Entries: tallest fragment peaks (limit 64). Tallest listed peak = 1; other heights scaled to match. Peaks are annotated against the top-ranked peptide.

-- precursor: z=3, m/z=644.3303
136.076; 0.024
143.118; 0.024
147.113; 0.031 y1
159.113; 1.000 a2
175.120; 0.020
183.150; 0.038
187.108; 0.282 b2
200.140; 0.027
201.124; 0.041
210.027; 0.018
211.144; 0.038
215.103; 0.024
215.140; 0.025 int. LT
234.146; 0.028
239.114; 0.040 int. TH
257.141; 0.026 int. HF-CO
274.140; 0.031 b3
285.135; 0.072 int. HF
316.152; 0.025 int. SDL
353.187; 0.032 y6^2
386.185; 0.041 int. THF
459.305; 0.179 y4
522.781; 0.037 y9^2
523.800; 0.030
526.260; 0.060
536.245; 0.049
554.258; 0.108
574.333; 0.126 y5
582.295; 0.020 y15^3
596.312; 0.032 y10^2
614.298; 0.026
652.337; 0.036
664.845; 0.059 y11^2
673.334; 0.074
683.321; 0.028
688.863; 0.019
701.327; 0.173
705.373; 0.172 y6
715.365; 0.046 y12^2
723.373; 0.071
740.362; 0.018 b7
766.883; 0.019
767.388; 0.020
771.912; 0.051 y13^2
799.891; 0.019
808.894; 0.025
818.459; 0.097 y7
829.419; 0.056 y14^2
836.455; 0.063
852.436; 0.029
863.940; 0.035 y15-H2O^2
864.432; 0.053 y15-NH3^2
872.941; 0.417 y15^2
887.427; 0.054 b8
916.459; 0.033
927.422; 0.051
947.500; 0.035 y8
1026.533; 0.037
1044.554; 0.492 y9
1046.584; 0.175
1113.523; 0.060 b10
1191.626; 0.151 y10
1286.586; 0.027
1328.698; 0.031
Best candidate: SVSDLTHFPEIMDGRVK (confidence 0.99)
Molecular formula: C84H135N23O27S; Theoretical neutral mass: 1929.9618 Da; Explained intensity: 72%; Backbone bonds with an ion: 13 of 16; Neutral mass: 1929.969 Da

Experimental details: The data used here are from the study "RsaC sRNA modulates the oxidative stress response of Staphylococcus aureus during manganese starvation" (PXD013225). Organism of origin: Staphylococcus aureus. The sample: material: cytoplasmic proteins; method: label-free nanoLC-MS/MS. Enzyme: trypsin.